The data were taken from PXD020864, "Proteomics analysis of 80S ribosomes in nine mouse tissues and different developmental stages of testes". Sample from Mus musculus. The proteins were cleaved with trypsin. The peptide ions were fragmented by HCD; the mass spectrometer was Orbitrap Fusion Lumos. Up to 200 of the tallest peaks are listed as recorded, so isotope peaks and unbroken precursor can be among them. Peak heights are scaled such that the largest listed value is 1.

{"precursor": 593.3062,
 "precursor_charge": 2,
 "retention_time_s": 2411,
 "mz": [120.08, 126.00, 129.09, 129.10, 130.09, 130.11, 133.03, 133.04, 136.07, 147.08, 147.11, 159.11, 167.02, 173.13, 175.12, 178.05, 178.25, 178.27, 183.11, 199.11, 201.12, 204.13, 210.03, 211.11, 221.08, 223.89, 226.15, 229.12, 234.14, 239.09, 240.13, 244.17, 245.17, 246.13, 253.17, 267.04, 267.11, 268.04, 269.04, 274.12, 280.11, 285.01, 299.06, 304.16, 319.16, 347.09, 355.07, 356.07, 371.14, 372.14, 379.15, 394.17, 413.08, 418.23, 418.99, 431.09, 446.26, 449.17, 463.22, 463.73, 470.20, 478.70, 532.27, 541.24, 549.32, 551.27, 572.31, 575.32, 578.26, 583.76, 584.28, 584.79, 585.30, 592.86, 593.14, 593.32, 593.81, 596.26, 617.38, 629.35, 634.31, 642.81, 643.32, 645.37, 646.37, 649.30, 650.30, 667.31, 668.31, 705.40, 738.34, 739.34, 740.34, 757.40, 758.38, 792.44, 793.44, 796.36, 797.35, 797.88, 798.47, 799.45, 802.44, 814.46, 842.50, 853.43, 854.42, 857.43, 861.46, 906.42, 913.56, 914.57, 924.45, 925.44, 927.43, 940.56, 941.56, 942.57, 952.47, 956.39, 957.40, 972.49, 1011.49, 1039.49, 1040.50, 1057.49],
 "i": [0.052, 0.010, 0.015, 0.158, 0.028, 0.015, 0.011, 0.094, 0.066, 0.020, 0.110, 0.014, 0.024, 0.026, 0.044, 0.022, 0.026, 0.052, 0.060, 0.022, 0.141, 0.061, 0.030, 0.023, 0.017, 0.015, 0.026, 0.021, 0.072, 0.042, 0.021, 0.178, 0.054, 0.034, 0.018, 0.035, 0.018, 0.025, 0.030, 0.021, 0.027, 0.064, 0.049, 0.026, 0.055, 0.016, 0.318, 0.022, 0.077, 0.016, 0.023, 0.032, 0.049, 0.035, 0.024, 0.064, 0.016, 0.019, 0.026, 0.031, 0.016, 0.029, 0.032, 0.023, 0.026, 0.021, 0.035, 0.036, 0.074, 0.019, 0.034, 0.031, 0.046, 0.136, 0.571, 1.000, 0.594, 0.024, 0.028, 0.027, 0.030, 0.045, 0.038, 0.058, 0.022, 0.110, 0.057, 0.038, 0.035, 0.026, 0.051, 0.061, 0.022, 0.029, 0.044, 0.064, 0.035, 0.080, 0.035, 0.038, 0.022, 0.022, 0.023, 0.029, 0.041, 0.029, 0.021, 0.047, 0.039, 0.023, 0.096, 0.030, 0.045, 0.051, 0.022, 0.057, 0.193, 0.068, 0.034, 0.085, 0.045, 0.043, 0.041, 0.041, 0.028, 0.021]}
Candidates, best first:
1. LREFVFC[Carbamidomethyl]SK: 0.90
Modifications: carbamidomethylation on C7
Chemical formula: C54H84N14O14S
Precursor error: -2.8 ppm
Explained intensity: 12%
Cleavages seen: 4 of 8
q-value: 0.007
Order not shown by the fragments: L1-V5
Peak annotations: 147.11 [y1]; 234.14 [y2]; 394.17 [y3]; 541.24 [y4]; 645.37 [b5]; 792.44 [b6]; 952.47 [b7]; 1039.49 [b8]; 129.10 [y1-18]; 130.09 [y1-17]; 253.17 [b2-17]; 120.08 [imm F]; 133.04 [imm C(cam)]; 130.11 [y1-18 13C]; 646.37 [b5 13C]; 793.44 [b6 13C]; 1040.50 [b8 13C]